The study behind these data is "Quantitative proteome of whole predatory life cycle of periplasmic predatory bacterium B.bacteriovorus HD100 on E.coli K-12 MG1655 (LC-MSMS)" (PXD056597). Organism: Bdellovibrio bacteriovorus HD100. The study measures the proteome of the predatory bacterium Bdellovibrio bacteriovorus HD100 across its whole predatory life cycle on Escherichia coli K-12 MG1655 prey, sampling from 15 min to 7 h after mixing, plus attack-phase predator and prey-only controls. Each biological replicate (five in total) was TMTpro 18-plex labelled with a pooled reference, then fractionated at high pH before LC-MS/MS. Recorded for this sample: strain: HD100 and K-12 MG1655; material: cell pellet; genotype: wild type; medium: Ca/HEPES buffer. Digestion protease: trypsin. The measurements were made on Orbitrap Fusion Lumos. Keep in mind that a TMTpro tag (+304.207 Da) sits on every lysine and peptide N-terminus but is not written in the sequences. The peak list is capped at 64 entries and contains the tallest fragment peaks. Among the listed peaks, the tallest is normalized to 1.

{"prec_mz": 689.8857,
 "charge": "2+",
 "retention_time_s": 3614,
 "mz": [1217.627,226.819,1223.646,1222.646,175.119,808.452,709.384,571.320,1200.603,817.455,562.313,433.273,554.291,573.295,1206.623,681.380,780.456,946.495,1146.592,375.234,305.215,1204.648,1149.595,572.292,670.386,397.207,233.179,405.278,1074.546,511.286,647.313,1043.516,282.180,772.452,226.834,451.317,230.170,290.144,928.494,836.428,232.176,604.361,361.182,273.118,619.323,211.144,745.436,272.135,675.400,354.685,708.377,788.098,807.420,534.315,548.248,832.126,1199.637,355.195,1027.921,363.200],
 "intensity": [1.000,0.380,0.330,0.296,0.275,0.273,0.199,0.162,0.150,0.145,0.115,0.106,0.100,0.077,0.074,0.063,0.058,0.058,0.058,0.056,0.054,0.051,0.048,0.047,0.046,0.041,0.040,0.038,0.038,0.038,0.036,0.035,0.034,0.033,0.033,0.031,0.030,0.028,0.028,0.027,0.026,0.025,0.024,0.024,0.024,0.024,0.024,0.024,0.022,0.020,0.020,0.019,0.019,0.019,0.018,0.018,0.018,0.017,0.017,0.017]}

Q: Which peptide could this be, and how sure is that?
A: QEFVPLADR
Reliability: 99%

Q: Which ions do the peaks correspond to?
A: 175.119 -> y1 | 272.135 -> y2-H2O | 273.118 -> y2-NH3 | 282.180 -> int. PLA | 290.144 -> y2 | 305.215 -> intact tag | 361.182 -> y3 | 397.207 -> int. PLAD | 405.278 -> a1 | 433.273 -> b1 | 534.315 -> a2 | 554.291 -> y5-NH3 | 562.313 -> b2 | 571.320 -> y5 | 670.386 -> y6 | 709.384 -> b3 | 780.456 -> a4 | 808.452 -> b4 | 817.455 -> y7 | 928.494 -> y8-H2O | 946.495 -> y8 | 1204.648 -> b8

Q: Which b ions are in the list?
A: b1, b2, b3, b4 and b8.